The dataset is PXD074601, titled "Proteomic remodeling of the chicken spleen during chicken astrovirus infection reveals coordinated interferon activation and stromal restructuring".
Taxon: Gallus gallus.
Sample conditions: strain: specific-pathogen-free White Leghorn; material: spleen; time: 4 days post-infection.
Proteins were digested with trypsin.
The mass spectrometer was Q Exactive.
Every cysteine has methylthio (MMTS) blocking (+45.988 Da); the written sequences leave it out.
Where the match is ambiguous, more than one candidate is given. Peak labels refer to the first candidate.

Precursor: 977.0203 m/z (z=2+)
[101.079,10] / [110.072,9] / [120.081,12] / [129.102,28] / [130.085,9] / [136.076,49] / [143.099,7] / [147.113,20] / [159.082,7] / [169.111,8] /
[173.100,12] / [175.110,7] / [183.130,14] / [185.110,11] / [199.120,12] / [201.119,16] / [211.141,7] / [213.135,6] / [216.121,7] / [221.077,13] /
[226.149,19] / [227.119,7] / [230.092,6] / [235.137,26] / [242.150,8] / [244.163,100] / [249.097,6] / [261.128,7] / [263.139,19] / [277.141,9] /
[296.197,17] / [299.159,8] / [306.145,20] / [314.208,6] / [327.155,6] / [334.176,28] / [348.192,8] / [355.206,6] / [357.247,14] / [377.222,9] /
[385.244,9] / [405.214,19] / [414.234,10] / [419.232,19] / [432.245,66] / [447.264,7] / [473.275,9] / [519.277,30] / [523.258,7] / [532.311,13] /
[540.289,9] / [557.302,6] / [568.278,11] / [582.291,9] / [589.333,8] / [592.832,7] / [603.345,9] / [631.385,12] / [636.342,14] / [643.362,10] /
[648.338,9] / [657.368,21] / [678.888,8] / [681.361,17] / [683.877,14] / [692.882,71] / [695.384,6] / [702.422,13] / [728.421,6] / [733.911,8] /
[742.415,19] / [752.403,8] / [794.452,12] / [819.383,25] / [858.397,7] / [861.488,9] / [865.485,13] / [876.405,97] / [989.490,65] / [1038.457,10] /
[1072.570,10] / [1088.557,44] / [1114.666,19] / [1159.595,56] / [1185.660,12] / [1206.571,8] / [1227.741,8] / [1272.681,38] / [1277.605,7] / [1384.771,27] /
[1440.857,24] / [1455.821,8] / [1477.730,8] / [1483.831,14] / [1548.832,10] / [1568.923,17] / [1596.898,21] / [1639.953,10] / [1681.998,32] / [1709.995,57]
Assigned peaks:
147.113  y1
432.245  y4
519.277  y5
819.383  y8
876.405  y9
989.490  y10
1088.557  y11
1159.595  y12
1272.681  y13
1548.832  y15
263.139  b2
334.176  b3
405.214  b4
568.278  b5
681.361  b6
794.452  b7
865.485  b8
129.102  y1-H2O
130.085  y1-NH3
414.234  y4-H2O
858.397  y9-H2O
242.150  internal VAA
306.145  internal AAY
348.192  internal AYL
419.232  internal AAYL
136.076  imm. Y
Suggested sequence: YVAAYLLAVLGGNESPTSK - high
Formula: C89H141N21O28
Calculated mass: 1952.0255 Da
Mass error: +0.3 ppm
Share of listed intensity explained: 42%
Bond coverage: 13 of 18
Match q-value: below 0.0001
Protein: Large ribosomal subunit protein P2 (RPLP2, A0A1D5PMT8)
Residues: 3-21
Taxon: Gallus gallus
Observed mass: 1952.026 Da